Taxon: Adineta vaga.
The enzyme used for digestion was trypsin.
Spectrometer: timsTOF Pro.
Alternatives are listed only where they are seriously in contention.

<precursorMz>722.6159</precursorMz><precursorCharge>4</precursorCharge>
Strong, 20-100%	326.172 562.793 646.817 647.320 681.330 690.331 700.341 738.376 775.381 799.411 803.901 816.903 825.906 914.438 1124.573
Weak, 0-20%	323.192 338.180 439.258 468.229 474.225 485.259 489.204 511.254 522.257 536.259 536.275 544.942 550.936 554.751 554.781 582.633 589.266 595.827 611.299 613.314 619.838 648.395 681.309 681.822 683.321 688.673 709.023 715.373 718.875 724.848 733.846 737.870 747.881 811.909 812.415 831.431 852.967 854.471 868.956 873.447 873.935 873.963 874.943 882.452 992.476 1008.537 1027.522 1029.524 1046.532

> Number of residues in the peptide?
Residue count: 25.

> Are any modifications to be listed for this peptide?
Negative.

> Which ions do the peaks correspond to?
338.180	y2
485.259	y3
613.314	y4
700.341	y5
799.411	y6
914.438	y7
1027.522	y8
1124.573	y9
562.793	y9++
554.751	b9++
611.299	b10++
646.817	b11++
690.331	b12++
775.381	b14++
825.906	b15++
550.936	b15+++
882.452	b16++
468.229	y3-NH3
683.321	y5-NH3
681.330	b12-H2O++
681.822	b12-NH3++
737.870	b13-H2O++
816.903	b15-H2O++
873.447	b16-H2O++
873.935	b16-NH3++
326.172	internal-PID
439.258	internal-LPID
647.320	b11++ isotope

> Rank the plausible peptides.
1) AIHEEERNELASLGTLPIDVSQFYR 0.99